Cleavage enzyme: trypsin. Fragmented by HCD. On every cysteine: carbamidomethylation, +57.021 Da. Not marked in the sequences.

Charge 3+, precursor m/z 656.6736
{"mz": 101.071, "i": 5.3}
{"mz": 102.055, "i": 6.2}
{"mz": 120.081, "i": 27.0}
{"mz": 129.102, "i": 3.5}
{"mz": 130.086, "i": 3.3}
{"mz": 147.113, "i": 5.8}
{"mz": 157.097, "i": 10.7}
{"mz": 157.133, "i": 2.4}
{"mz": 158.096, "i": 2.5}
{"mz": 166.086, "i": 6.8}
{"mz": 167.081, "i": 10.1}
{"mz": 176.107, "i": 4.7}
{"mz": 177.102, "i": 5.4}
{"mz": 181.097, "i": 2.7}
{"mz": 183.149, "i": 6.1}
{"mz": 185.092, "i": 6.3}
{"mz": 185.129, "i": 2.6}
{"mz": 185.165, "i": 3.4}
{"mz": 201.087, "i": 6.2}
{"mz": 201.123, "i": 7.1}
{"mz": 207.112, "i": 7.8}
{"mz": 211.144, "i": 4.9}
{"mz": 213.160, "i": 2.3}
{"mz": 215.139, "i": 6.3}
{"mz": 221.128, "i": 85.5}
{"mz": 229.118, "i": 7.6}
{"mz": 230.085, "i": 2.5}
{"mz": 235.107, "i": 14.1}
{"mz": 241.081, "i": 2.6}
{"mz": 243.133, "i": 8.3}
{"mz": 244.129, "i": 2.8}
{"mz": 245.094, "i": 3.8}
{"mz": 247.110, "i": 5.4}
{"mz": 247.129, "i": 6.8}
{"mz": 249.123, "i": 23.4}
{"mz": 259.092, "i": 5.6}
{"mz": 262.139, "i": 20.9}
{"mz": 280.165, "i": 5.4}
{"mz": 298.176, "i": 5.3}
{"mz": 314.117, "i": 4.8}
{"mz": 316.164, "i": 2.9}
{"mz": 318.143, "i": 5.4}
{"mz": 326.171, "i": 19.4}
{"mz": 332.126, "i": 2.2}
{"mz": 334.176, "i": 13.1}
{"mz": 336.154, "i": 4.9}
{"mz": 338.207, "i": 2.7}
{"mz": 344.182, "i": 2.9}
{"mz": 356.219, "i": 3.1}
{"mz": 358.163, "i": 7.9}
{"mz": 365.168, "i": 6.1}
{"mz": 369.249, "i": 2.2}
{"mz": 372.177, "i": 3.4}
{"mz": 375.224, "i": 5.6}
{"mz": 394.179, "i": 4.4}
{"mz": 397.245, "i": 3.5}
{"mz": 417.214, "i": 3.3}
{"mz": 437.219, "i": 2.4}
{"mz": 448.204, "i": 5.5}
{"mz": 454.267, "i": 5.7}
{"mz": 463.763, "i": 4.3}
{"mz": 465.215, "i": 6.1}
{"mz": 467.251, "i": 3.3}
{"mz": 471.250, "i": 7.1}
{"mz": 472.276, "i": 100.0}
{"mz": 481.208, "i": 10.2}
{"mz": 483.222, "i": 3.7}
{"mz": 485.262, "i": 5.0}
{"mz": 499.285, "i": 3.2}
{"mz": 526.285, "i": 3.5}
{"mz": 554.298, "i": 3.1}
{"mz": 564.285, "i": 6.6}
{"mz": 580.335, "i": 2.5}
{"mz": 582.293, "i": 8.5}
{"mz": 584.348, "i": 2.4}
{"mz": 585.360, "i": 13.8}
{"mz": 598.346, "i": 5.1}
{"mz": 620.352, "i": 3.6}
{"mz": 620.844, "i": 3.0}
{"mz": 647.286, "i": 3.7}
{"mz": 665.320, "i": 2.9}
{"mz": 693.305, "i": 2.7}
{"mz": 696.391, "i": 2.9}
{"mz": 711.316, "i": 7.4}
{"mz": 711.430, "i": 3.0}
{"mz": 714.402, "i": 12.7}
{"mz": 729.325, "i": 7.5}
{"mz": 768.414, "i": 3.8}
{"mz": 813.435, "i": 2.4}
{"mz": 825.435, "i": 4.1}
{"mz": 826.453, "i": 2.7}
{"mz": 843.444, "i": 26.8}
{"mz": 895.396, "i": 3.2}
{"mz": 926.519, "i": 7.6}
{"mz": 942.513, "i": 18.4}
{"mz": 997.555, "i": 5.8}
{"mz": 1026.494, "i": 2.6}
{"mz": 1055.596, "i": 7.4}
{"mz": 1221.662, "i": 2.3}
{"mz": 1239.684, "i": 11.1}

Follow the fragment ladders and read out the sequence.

The precursor at m/z 656.6736 with charge 3+ has a neutral mass of 1966.999 Da.

y ions in order from the C-terminus, measured from water plus a proton (19.018):
y1 147.113: +128.095 = K
y2 262.139: +115.026 = D
y3 375.224: +113.085 = L/I
y4 472.276: +97.052 = P
y5 585.360: +113.084 = L/I
y6 714.402: +129.042 = E
y7 843.444: +129.042 = E
y8 942.513: +99.069 = V
y9 1055.596: +113.083 = L/I
y11 1239.684: +184.088 = possibly P + S (order not shown)
Difference between MH+ and the last y ion: 728.32 = an unassigned stretch

From a start of one proton (1.007), the b ions read from the N-terminal end:
b2 249.123: +248.116 = possibly F + T (order not shown)
b3 336.154: +87.031 = S
b4 483.222: +147.068 = F
b5 582.293: +99.071 = V
b6 729.325: +147.032 = M(+15.99)
b 1026.494: +297.169 = an unassigned stretch

Putting the steps together: [248.116 Da]SFVM[Oxidation][184.088 Da]LVEELPLDK. This is not a full sequence. Read L as L or I.

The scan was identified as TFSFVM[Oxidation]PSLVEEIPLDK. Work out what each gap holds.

248.116 = TF (calculated 248.116)
184.088 = PS (calculated 184.085)
Calculated mass 1966.996 Da; observed 1966.999 Da.

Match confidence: 99%
Fragment annotation: 102.055 Imm-E, 120.081 Imm-F, 129.102 y_1-18, 130.086 y_1-17, 147.113 y_1, 157.097 int PS-28, 167.081 int PS-18, 183.149 int IP-28, 185.092 int PS, 185.165 int LV-28, 201.123 int SL, 207.112 int FS-28, 211.144 int IP, 213.160 int LV, 215.139 int EI-28, 221.128 a_2, 229.118 int VE, 235.107 int FS, 241.081 int EE-18, 243.133 int EI, 244.129 y_2-18, 245.094 int M[Oxidation]P, 247.110 int VM[Oxidation], 249.123 b_2, 259.092 int EE, 262.139 y_2, 280.165 int PSL-18, 298.176 int PSL, 314.117 int M[Oxidation]PS-18, 316.164 int SFV-18, 318.143 b_3-18, 326.171 int PLD, 332.126 int M[Oxidation]PS, 334.176 int SFV, 336.154 b_3, 358.163 int VEE, 372.177 int EEI, 375.224 y_3, 394.179 int FVM[Oxidation], 397.245 int PSLV, 454.267 y_4-18, 465.215 b_4-18, 472.276 y_4, 481.208 int SFVM[Oxidation], 483.222 b_4, 526.285 int PSLVE, 554.298 a_5, 564.285 b_5-18, 582.293 b_5, 585.360 y_5, 696.391 y_6-18, 711.316 b_6-18, 714.402 y_6, 729.325 b_6, 825.435 y_7-18, 843.444 y_7, 895.396 b_8-18, 942.513 y_8, 1026.494 b_9, 1055.596 y_9, 1221.662 y_11-18, 1239.684 y_11